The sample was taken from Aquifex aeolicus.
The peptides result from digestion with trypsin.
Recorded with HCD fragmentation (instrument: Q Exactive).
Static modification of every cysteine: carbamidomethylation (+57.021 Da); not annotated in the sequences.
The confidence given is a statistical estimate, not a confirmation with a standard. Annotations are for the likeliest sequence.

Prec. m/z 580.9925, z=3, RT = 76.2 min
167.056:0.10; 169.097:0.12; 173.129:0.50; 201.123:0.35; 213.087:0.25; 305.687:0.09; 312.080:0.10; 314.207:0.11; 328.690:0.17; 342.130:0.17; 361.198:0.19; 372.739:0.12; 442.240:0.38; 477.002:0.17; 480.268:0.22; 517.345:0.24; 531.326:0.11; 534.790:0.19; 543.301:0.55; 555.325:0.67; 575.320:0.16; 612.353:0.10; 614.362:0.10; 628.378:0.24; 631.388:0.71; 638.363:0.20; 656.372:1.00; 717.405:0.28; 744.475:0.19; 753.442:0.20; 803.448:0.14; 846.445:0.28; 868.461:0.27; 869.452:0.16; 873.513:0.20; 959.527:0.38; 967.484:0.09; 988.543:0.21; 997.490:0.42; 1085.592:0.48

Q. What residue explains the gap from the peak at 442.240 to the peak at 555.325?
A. A residue mass of 113.084, that of leucine or isoleucine (L/I), matches the observed gap of 113.085.

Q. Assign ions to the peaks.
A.
internal PD: 213.087
b6^2+: 328.690
internal PDE: 342.130
y6^2+: 372.739
b4: 442.240
y4: 517.345
y9-NH3^2+: 534.790
y9^2+: 543.301
b5: 555.325
prec-NH3^3+: 575.320
y5-NH3: 614.362
a6: 628.378
y5: 631.388
b6-H2O: 638.363
b6: 656.372
y6: 744.475
y7: 873.513
y8: 988.543
b9: 997.490
y9: 1085.592

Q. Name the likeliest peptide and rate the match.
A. RVGELTPDELNTLRK - very high, 99%
Looks chimeric with: SIIEWEVKR (2+), giving b2 201.123, b3 314.207, y4 531.326, y5 717.405, y6 846.445, y7 959.527